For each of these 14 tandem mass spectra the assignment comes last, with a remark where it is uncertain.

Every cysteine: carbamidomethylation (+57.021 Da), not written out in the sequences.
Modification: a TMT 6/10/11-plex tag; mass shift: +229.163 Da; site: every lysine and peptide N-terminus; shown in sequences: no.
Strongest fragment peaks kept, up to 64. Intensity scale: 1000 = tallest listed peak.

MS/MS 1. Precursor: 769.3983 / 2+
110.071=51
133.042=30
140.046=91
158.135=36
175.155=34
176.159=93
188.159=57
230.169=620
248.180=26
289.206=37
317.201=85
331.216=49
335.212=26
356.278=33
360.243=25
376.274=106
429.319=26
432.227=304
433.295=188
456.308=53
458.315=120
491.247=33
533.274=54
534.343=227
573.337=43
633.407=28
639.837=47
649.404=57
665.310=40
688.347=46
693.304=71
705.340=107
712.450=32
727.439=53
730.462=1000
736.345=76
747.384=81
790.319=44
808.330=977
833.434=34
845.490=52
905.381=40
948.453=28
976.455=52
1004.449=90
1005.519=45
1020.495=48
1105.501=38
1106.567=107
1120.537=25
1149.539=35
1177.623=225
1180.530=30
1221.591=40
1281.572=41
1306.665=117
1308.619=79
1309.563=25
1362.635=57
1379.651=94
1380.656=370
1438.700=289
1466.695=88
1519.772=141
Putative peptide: SDTCDPVTGK
Assignment confidence: very high
Mass error: -2.5 ppm | Observed mass: 1536.782 Da
Peak identities:
y1	376.274
y2	433.295
y3	534.343
y4	633.407
y5	730.462
y6	845.490
y7	1005.519
y8	1106.567
y9	1221.591
b1	317.201
b2	432.227
b3	533.274
b4	693.304
b5	808.330
b6	905.381
b7	1004.449
b8	1105.501
y5-18	712.450
b5-18	790.319
a1	289.206
a4	665.310
a7	976.455
C(cam) immonium	133.042
intact tag	230.169

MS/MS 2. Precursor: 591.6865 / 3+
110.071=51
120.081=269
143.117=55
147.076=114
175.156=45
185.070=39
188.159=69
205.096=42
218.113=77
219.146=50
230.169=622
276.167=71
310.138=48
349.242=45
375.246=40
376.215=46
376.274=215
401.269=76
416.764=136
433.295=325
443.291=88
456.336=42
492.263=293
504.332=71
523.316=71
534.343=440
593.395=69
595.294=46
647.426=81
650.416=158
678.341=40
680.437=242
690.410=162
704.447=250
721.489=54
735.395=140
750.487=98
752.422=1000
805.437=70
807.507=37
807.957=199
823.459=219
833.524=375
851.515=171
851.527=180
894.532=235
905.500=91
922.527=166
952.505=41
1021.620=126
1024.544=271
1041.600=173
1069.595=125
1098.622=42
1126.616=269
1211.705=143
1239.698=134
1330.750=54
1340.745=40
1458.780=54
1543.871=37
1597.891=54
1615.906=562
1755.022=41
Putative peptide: GRPPDAVFGLTGK
Assignment confidence: very high
Mass error: +1.5 ppm | Observed mass: 1772.038 Da
Peak identities:
y1	376.274
y2	433.295
y3	534.343
y4	647.426
y5	704.447
y6	851.515
y8	1021.620
y11	1330.750
b2	443.291
b5	752.422
b6	823.459
b7	922.527
b8	1069.595
b9	1126.616
b10	1239.698
b11	1340.745
b3-17	523.316
b5-17	735.395
b7-17	905.500
a7	894.532
a8	1041.600
a9	1098.622
a10	1211.705
int(FG)	205.096
int(PPD)	310.138
F immonium	120.081
intact tag	230.169

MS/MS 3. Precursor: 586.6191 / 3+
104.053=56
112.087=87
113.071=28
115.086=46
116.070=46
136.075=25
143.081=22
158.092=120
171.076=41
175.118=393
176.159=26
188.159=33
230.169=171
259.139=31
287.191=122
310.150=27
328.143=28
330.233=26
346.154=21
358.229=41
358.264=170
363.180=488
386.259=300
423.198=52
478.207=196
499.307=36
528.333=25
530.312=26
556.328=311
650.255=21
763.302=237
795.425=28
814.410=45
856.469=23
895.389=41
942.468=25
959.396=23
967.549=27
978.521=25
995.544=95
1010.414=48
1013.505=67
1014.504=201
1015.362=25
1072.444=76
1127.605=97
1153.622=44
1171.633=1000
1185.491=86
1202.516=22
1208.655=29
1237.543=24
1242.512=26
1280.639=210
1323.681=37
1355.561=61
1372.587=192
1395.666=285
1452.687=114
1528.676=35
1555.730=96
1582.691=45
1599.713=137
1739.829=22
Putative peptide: GVP[Oxidation]GP[Oxidation]P[Oxidation]GRP[Oxidation]GDDGMR
Assignment confidence: moderate
Observed mass: 1756.835 Da
Peak identities:
y1	175.118
y3	363.180
y4	478.207
y6	650.255
y7	763.302
y11	1202.516
y13	1372.587
b1	287.191
b2	386.259
b3	499.307
b4	556.328
b8	995.544
b11	1280.639
b12	1395.666
b13	1452.687
y1-17	158.092
y3-17	346.154
y9-17	959.396
y10-17	1072.444
y11-17	1185.491
y12-17	1242.512
y13-17	1355.561
b8-17	978.521
a2	358.264
a4	528.333
a8	967.549
int(P[Oxidation]G-28)	143.081
int(P[Oxidation]G)	171.076
M immonium	104.053
R-17 immonium	112.087
intact tag	230.169

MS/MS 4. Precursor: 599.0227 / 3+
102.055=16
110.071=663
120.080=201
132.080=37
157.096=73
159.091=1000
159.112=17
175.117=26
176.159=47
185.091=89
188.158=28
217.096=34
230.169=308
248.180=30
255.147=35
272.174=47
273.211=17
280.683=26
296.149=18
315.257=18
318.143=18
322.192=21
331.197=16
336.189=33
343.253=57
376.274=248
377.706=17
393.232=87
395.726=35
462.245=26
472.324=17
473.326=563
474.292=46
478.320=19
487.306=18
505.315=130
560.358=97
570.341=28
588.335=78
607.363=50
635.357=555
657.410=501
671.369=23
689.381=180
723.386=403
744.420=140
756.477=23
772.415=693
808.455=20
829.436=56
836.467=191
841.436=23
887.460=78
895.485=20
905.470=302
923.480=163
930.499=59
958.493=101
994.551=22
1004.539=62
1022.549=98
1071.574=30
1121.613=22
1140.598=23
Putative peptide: IMNTFSIVPSPK at M+3
Assignment confidence: very high
Observed mass: 1794.046 Da (M+3 peak)
Peak identities:
y1	376.274
y2	473.326
y3	560.358
y3(2+)	280.683
y4	657.410
y5	756.477
b1	343.253
b2	474.292
b3	588.335
b4	689.381
b6	923.480
b4-18	671.369
b6-18	905.470
a1	315.257
a6	895.485
F immonium	120.080
intact tag	230.169

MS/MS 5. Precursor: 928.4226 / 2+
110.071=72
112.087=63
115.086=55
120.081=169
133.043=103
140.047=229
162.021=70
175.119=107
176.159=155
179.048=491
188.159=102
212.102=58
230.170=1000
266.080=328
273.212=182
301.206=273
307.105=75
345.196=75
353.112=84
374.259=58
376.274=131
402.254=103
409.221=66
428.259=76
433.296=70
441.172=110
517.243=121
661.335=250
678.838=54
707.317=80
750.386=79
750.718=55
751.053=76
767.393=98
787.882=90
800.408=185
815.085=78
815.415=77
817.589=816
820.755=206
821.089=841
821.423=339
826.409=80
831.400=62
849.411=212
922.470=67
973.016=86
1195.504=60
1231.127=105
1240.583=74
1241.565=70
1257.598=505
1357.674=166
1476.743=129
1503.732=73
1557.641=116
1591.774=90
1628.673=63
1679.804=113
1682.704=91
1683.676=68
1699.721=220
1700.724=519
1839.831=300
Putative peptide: ATSGDRPNNDVFSSC
Assignment confidence: very high
Mass error: -3.4 ppm | Observed mass: 1854.831 Da
Peak identities:
y1	179.048
y2	266.080
y3	353.112
y10	1195.504
b1	301.206
b2	402.254
b5	661.335
b10	1257.598
b11(2+)	678.838
b12	1503.732
b6-17	800.408
b10-17	1240.583
a1	273.212
a2	374.259
int(PNND)	441.172
R-17 immonium	112.087
F immonium	120.081
C(cam) immonium	133.043
intact tag	230.170

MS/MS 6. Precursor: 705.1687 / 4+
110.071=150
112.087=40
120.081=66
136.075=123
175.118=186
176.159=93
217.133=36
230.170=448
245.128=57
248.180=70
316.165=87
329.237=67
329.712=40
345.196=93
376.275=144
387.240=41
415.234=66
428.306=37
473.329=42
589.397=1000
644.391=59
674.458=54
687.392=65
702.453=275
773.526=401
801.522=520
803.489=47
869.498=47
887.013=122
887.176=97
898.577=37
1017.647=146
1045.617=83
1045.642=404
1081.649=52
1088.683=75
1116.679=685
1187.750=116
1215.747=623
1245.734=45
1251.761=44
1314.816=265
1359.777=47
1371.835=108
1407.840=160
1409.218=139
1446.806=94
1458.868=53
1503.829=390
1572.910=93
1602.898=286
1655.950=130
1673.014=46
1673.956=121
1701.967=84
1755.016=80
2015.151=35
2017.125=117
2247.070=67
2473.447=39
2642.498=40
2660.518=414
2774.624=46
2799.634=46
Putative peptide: DKVPFAVVGSNTVLEVN[Deamidated]GKR
Assignment confidence: very high
Mass error: +3.1 ppm | Observed mass: 2816.646 Da
Peak identities:
y1	175.118
y3	589.397
y5	803.489
y7	1045.617
y9	1245.734
y10	1359.777
y11	1446.806
y12	1503.829
y13	1602.898
y14	1701.967
y17	2017.125
y19	2473.447
b1	345.196
b2	702.453
b3	801.522
b4	898.577
b5	1045.642
b6	1116.679
b7	1215.747
b8	1314.816
b9	1371.835
b10	1458.868
b11	1572.910
b12	1673.956
b13(2+)	887.013
b15	2015.151
y4-17	687.392
b12-18	1655.950
b13-18	1755.016
a2	674.458
a3	773.526
a5	1017.647
a6	1088.683
a7	1187.750
int(PF-28)	217.133
int(PF)	245.128
int(PFA)	316.165
int(VPFA)	415.234
R-17 immonium	112.087
F immonium	120.081
intact tag	230.170

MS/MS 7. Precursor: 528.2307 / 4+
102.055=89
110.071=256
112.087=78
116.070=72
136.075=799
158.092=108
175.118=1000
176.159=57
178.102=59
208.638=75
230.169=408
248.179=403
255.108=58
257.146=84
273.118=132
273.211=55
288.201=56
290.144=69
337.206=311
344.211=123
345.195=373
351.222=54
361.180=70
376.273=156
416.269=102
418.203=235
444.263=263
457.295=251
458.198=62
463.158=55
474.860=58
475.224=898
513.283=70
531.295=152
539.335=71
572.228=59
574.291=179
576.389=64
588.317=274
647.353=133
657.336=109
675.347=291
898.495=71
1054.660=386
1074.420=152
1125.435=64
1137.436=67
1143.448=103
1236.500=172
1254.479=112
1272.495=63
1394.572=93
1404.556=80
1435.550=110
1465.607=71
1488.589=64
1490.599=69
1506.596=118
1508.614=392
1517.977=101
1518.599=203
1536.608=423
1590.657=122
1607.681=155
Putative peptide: not identified
Observed mass: 2108.894 Da

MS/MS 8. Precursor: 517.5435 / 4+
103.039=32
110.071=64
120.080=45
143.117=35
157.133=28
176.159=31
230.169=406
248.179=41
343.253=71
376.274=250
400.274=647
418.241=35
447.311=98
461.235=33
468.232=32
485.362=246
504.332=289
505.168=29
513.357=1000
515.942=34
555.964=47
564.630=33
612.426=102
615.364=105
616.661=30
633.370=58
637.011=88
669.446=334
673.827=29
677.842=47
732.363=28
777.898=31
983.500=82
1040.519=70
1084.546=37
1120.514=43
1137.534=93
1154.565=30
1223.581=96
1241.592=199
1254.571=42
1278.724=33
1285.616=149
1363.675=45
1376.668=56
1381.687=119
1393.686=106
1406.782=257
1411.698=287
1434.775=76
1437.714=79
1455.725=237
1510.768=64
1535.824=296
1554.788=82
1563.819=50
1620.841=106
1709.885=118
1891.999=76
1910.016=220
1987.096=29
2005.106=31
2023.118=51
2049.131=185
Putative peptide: unassigned
Observed mass: 2066.145 Da

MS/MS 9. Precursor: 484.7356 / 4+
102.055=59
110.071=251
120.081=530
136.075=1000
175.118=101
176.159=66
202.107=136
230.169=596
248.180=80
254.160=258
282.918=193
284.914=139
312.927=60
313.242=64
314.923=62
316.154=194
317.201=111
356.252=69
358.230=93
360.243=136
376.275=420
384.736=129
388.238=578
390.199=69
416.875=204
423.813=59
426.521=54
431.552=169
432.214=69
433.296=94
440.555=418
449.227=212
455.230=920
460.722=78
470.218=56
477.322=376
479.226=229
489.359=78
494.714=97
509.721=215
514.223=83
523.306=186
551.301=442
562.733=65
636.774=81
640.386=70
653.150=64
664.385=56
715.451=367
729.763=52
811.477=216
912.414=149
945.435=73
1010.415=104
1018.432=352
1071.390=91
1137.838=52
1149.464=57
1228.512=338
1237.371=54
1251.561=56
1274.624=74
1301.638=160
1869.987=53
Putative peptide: SAYLSNDMFYTK + a calcium ion in place of two protons (+37.947 Da) (site open)
Assignment confidence: high
Observed mass: 1934.913 Da
Peak identities:
y1	376.275
y2	477.322
y3	640.386
y8(2+)	636.774
b1	317.201
b2	388.238
b3	551.301
b4	664.385
b7	1018.432
b8	1149.464
a2	360.243
a3	523.306
F immonium	120.081
Y immonium	136.075
intact tag	230.169

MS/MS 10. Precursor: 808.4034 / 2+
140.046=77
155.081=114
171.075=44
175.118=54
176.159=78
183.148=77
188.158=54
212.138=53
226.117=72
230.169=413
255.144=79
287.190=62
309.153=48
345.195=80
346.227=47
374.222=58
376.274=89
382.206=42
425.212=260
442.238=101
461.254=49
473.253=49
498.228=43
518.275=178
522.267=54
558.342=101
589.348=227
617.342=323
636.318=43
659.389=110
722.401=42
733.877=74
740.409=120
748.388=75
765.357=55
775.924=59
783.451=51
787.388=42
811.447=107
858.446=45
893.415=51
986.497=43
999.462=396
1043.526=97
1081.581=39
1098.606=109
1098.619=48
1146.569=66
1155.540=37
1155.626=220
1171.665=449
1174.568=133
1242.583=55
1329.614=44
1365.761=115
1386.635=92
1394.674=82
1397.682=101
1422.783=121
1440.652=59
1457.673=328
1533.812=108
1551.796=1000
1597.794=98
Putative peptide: GSSGVP[Oxidation]GAQGMP[Oxidation]GPR
Assignment confidence: moderate
Observed mass: 1614.792 Da
Peak identities:
y1	175.118
y4	442.238
y10	999.462
y13	1242.583
y14	1329.614
b1	287.190
b2	374.222
b3	461.254
b4	518.275
b5	617.342
b8	858.446
b9	986.497
b10	1043.526
b11	1174.568
y2-17	255.144
y4-17	425.212
a2	346.227
a5	589.348
a11	1146.569
intact tag	230.169

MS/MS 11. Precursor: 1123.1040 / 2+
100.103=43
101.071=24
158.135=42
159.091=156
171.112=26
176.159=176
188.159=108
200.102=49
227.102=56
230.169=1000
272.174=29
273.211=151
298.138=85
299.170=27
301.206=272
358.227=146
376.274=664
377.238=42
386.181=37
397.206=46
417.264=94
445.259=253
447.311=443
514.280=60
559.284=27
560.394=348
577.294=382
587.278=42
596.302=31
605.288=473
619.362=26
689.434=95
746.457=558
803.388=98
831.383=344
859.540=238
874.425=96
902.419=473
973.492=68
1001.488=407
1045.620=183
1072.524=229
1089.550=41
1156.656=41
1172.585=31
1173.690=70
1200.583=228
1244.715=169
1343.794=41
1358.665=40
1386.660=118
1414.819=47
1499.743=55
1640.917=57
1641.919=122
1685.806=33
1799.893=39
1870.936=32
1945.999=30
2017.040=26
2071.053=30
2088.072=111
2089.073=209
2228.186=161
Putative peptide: AGSCPEAVAQWIGELAK
Assignment confidence: very high
Mass error: -2.0 ppm | Observed mass: 2244.193 Da
Peak identities:
y1	376.274
y2	447.311
y3	560.394
y4	689.434
y5	746.457
y6	859.540
y7	1045.620
y9	1244.715
y10	1343.794
y11	1414.819
y13	1640.917
b1	301.206
b2	358.227
b3	445.259
b4	605.288
b6	831.383
b7	902.419
b8	1001.488
b9	1072.524
b10	1200.583
b11	1386.660
b12	1499.743
b14	1685.806
y8-17	1156.656
y15-17	1870.936
b4-18	587.278
a1	273.211
a3	417.264
a4	577.294
a6	803.388
a7	874.425
a8	973.492
a10	1172.585
a11	1358.665
int(AV)	171.112
int(AQ)	200.102
int(PE)	227.102
int(PEA)	298.138
int(VAQ)	299.170
int(AQW)	386.181
int(PEAV)	397.206
int(PEAVAQ)	596.302
Q immonium	101.071
W immonium	159.091
intact tag	230.169

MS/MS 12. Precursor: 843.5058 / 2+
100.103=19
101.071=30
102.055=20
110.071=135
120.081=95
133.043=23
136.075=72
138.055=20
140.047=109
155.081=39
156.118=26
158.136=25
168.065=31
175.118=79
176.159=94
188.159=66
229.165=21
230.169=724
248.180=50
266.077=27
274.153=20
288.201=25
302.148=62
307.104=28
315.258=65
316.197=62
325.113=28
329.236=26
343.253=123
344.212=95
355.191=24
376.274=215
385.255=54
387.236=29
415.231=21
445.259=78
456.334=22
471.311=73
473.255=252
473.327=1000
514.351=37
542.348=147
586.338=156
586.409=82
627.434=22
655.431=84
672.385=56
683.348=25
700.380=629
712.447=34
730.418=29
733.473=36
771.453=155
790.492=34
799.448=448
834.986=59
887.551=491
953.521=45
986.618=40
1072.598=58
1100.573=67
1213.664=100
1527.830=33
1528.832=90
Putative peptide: NELNVPGFLPK
Assignment confidence: very high
Mass error: +3.1 ppm | Observed mass: 1684.997 Da
Peak identities:
y1	376.274
y2	473.327
y3	586.409
y4	733.473
y5	790.492
y6	887.551
y7	986.618
b1	344.212
b2	473.255
b3	586.338
b4	700.380
b5	799.448
b7	953.521
b9	1213.664
y5-17(2+)	387.236
b4-17	683.348
a2	445.259
a4	672.385
a5	771.453
precursor-17(2+)	834.986
int(PG)	155.081
int(PGF)	302.148
int(PGFL)	415.231
E immonium	102.055
F immonium	120.081
intact tag	230.169

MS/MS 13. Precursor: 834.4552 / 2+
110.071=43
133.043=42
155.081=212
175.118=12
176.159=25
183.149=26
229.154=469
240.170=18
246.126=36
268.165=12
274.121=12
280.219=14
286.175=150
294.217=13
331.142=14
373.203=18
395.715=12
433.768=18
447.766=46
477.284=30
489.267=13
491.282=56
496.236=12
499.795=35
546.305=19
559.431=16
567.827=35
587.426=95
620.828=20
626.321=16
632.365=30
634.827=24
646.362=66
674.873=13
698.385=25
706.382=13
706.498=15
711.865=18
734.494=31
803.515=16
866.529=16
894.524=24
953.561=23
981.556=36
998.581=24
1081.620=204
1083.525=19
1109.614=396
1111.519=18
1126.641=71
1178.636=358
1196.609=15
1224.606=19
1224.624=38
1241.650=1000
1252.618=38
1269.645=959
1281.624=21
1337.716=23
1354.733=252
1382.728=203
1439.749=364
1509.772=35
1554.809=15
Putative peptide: KFCSQCIGPI
Assignment confidence: very high
Mass error: +1.1 ppm | Observed mass: 1666.896 Da
Peak identities:
y2	229.154
y3	286.175
b1	587.426
b2	734.494
b3	894.524
b4	981.556
b5	1109.614
b6	1269.645
b7	1382.728
b8	1439.749
y3-18	268.165
b5-18(2+)	546.305
b6-17	1252.618
b6-18(2+)	626.321
b8-17(2+)	711.865
a1	559.431
a2	706.498
a3	866.529
a4	953.561
a5	1081.620
a6	1241.650
a7	1354.733
int(GP)	155.081
int(CI-28)	246.126
int(CI)	274.121
int(CIG)	331.142
C(cam) immonium	133.043

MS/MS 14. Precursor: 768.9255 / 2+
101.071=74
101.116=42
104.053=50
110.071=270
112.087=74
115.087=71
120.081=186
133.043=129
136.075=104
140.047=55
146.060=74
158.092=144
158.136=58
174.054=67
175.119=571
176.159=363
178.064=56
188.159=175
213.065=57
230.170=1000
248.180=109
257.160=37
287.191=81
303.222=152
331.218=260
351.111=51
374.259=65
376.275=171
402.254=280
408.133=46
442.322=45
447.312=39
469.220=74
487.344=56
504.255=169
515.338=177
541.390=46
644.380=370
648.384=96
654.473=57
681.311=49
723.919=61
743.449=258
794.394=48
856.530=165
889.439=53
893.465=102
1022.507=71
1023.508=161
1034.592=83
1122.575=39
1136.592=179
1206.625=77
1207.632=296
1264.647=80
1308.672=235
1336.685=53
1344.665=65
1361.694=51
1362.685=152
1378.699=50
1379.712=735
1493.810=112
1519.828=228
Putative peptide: TAIEVLCW[Trp->Kynurenin]GVR
Assignment confidence: high
Mass error: +2.1 ppm | Observed mass: 1535.836 Da
Peak identities:
y1	175.119
y5	681.311
y6	794.394
y7	893.465
y8	1022.507
b1	331.218
b2	402.254
b3	515.338
b4	644.380
b5	743.449
b6	856.530
b8	1206.625
y1-17	158.092
y2-17	257.160
y4-17	504.255
a1	303.222
a2	374.259
a3	487.344
int(CW[Trp->Kynurenin]G)	408.133
R-17 immonium	112.087
C(cam) immonium	133.043
intact tag	230.170

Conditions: The sample under study is from Nematostella vectensis. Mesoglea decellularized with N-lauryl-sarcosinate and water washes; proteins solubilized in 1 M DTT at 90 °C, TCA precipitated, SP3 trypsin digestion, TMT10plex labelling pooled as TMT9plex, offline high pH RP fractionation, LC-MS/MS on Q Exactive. Proteins were digested with trypsin. Run on Q Exactive.